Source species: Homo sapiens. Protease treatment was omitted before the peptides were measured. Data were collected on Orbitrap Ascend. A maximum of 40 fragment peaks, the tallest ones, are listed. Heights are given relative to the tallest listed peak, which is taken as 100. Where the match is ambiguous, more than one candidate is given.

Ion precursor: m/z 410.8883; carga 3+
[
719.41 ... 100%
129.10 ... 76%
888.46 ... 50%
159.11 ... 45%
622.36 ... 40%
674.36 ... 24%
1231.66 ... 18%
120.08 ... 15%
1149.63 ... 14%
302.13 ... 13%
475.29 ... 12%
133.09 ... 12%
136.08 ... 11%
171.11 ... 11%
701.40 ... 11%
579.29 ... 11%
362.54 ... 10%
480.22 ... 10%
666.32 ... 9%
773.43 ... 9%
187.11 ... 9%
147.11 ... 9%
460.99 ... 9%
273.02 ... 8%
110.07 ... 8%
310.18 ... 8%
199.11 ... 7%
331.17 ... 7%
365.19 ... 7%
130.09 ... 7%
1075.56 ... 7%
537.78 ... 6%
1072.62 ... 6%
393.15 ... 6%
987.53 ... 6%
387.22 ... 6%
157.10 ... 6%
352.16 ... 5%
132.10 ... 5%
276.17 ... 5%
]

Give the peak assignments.
147.11: y1 +K | 310.18: y2 +Y | 674.36: y5 +HQV | 773.43: y6 +V | 387.22: y6(2+) | 888.46: y7 +D | 987.53: y8 +V | 537.78: y9(2+) +S | 157.10: b2 +GV | 130.09: y1-NH3 | 129.10: a2 | 302.13: int(SVD) | 352.16: int(DVH) | 365.19: int(VHQ) | 480.22: int(DVHQ) | 110.07: Imm-H | 136.08: Imm-Y

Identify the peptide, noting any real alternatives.
GVSVDVHQVYK
Probability correct: 0.99

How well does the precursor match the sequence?
The expected m/z is 410.8874, making the error +2.1 ppm.

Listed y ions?
y1, y2, y5, y6, y7, y8 and y9.